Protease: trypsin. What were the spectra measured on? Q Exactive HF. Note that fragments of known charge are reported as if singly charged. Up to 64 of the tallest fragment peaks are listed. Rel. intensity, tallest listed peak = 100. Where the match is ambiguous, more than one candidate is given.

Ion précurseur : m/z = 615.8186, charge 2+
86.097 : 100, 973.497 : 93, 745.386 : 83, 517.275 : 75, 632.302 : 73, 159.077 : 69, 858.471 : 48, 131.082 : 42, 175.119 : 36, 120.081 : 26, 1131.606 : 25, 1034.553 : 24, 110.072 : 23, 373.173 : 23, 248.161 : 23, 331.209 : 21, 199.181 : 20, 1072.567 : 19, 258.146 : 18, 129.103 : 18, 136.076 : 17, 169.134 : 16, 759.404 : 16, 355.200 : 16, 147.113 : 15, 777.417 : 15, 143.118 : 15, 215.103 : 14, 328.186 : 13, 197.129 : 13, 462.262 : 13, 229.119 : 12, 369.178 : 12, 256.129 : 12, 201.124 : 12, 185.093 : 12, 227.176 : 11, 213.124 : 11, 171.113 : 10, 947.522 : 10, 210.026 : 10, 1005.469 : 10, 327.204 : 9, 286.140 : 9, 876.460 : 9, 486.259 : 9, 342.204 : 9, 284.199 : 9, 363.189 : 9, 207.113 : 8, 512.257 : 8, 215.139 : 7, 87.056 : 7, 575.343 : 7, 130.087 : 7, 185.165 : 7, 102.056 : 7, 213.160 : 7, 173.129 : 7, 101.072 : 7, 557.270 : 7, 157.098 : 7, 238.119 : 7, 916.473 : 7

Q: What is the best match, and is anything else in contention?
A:
- SAVDLLDGEGVR | 0.99

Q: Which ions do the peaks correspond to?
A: 175.119 = y1; 331.209 = y3; 517.275 = y5; 632.302 = y6; 745.386 = y7; 858.471 = y8; 973.497 = y9; 1072.567 = y10; 159.077 = b2; 258.146 = b3; 373.173 = b4; 486.259 = b5; 131.082 = a2; 129.103 = int. GV-CO; 143.118 = int. AV-CO; 157.098 = int. GV; 171.113 = int. AV; 199.181 = int. LL-CO; 201.124 = int. DL-CO; 215.103 = int. VD; 227.176 = int. LL; 229.119 = int. DL; 286.140 = int. AVD; 328.186 = int. VDL; 342.204 = int. DLL; 86.097 = imm L/I; 102.056 = imm E